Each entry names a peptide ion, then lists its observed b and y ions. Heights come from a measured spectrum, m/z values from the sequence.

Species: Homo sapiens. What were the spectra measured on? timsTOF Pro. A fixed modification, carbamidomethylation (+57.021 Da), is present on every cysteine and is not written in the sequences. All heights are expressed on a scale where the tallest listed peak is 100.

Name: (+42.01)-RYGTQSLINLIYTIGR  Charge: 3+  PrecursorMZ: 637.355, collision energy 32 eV
305.171 (22)(y5(2+)) 361.713 (100)(y6(2+)) 418.255 (81)(y7(2+)) 538.280 (36)(b9(2+)) 594.822 (74)(b10(2+))
609.336 (81)(y5) 722.420 (30)(y6) 835.504 (7)(y7) 1075.553 (34)(b9) 1188.637 (7)(b10)
1301.721 (32)(b11)

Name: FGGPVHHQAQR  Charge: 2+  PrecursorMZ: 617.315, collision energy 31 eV
374.215 (51)(y3) 502.273 (69)(y4) 595.299 (54)(b6) 639.332 (100)(y5) 732.358 (36)(b7)
776.391 (74)(y6) 860.416 (60)(b8) 875.459 (48)(y7) 1059.512 (76)(b10)

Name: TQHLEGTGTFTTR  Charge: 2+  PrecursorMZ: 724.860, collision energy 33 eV
524.283 (41)(y4) 609.299 (59)(b5) 682.352 (81)(y6) 767.368 (94)(b7) 925.437 (100)(b9)